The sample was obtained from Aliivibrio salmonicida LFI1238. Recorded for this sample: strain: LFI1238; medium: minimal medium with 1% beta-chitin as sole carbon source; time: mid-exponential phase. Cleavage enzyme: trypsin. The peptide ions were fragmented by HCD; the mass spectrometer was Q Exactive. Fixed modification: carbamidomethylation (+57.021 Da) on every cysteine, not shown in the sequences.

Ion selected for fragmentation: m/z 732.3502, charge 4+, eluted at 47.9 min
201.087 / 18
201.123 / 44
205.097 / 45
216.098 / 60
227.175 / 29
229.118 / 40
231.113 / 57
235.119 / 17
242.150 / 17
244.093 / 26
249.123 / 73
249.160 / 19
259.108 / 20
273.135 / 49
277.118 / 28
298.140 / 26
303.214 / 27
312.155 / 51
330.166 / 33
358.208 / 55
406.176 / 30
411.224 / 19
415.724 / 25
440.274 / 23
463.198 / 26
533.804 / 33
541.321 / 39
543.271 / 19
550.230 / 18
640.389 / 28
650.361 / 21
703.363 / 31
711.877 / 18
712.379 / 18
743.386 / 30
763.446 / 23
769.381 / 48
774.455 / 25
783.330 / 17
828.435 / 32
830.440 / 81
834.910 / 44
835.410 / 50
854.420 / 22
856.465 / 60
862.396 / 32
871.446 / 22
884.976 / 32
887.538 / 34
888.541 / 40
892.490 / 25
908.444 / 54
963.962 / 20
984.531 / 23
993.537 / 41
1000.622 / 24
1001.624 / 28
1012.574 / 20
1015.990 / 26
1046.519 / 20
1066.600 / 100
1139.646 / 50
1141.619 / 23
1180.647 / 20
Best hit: EFFGSSQLSQFMDQNNPLSEVTHKR
Confidence: 99%
Lower-ranked matches: none close
Molecular formula: C127H192N36O42S | Backbone bonds with an ion: 13 of 24 | Organism: Aliivibrio salmonicida | Neutral mass: 2925.372 Da | Stretches of unproven order: E1-F2, F3-Q7, S9-Q10, M12-D13, Q14-N15, P17-L18, S19-E20, K24-R25
Peaks accounted for: 1066.600 y9, 249.123 a2, 856.465 y7, 908.444 y15(2+), 835.410 y14(2+)+i, 834.910 y14(2+), 541.321 y4, 533.804 y9(2+), 703.363 y12-17(2+), 406.176 b3-18, 277.118 b2, 640.389 y5, 303.214 y2, 463.198 b4-18, 1015.990 y17(2+), 440.274 y3, 963.962 y16-17(2+), 259.108 b2-18, 1180.647 y10, 550.230 b5-18, 712.379 y12(2+)+i, 711.877 y12(2+), 783.330 b7
Probably mixed in: IDTVLGDASALEEGLLNKPGGK (3+, m/z 733.06): 229.118 b2, 330.166 b3, 358.208 y4, 1012.574 y10, 1141.619 y11